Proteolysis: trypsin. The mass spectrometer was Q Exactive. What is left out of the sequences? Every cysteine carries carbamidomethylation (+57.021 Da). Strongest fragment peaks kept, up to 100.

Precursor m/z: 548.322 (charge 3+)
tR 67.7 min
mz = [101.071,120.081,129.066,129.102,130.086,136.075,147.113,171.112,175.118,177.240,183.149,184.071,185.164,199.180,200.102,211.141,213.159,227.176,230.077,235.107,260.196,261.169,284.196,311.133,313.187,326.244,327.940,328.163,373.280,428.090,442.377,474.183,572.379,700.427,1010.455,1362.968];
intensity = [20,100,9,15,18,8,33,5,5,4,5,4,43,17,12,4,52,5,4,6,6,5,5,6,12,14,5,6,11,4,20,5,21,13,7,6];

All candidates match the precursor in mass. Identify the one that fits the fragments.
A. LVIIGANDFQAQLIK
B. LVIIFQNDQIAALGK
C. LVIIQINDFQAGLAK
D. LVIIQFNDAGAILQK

Answer: A
Totals of matched b and y ions: 7 for A, 5 for B, 3 for C and 5 for D.

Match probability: 0.99
Fragment assignments:
y_1 +K: 147.113
y_2 +I: 260.196
y_3 +L: 373.280
y_5 +AQ: 572.379
y_6 +Q: 700.427
b_2 +LV: 213.159
b_3 +I: 326.244
y_1-H2O: 129.102
y_1-NH3: 130.086
a_2: 185.164
int GA: 129.066
int IG: 171.112
int II-CO: 199.180
int QA: 200.102
int II: 227.176
int ND: 230.077
int IIG: 284.196
int AQL: 313.187
int QAQ: 328.163
Imm-Q: 101.071
Imm-F: 120.081